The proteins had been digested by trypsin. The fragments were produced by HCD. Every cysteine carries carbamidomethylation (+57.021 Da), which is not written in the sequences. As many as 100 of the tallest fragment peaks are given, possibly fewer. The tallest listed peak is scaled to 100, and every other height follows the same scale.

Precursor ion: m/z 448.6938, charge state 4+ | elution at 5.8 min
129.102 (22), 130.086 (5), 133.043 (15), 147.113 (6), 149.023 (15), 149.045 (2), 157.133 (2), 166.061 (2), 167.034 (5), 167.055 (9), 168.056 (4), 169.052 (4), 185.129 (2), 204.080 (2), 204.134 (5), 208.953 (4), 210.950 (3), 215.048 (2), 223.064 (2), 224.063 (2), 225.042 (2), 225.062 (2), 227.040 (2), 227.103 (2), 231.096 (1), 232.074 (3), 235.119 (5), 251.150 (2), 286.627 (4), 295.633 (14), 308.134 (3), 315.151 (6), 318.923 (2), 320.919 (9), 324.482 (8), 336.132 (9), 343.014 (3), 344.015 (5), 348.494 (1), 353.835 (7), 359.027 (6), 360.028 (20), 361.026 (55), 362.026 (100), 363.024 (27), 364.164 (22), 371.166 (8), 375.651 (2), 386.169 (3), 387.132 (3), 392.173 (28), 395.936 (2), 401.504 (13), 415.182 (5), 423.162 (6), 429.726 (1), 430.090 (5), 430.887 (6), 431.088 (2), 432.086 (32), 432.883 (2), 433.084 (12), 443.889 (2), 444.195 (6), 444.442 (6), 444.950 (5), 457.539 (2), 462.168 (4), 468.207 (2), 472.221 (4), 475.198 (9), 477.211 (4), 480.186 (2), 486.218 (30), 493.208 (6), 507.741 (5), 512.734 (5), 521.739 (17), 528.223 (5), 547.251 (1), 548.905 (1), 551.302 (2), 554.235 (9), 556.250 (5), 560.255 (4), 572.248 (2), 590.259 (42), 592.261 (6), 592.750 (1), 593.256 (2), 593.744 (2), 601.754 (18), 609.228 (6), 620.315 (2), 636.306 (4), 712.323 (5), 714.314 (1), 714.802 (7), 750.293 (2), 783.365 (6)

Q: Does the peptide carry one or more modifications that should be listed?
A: Yes, cyclisation to pyroglutamate on the N-terminus.

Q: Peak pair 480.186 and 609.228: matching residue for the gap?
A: The step is 129.042; glutamate (E) has residue mass 129.043 and matches it.

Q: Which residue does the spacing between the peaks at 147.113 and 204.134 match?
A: It works out to 57.021, which fits glycine (G) (residue mass 57.021).

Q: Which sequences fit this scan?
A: (pyro)-QSHSGEKPHACPECGK [99%]

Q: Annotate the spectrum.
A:
y1-H2O 129.102
y1-NH3 130.086
imm C(cam) 133.043
y1 147.113
y2 204.134
y5-H2O(2+) 286.627
y5(2+) 295.633
a3 308.134
b9(3+) 324.482
b3 336.132
y3 364.164
y6(2+) 375.651
internal CPE 387.132
b11(3+) 401.504
b4 423.162
prec-H2O(4+) 444.195
prec-NH3(4+) 444.442
b5-H2O 462.168
y4-H2O 475.198
b9-H2O(2+) 477.211
b5 480.186
b9(2+) 486.218
y4 493.208
b10-H2O(2+) 512.734
b10(2+) 521.739
y9(2+) 528.223
y5-H2O 572.248
y5 590.259
b11-H2O(2+) 592.750
b11-H2O(2+) M+1 593.256
b11(2+) 601.754
b6 609.228
b13(2+) 714.802
y6 750.293

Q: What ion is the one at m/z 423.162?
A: The peak at m/z 423.162 comes from b4, that is, the first 4 residues (QSHS), charge 1+.

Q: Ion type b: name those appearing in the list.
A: b3, b4, b5, b6, b9, b10, b11 and b13.